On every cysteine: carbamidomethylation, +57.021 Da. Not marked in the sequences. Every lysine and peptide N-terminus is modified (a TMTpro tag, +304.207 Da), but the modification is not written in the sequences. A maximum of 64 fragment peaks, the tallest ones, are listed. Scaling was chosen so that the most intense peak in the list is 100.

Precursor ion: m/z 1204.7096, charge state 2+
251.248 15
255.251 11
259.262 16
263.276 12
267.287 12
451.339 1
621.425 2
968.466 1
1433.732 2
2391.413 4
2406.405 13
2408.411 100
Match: NNGVLFENQLLQIGLK
Posterior probability: 60%
Other possibilities: -
Measured neutral mass: 2407.405 Da
Identified fragments: 621.425 [y3] | 2408.411 [precursor]

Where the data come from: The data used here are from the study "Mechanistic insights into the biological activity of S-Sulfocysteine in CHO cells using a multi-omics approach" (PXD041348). Source organism: Cricetulus griseus. Conditions of this sample: run type: fraction series; strain: CHO-K1 GS; material: cells; extract: tryptic peptides, high pH reversed-phase fraction; fraction: fraction 4. Protein cleavage by trypsin. Instrument | timsTOF Pro.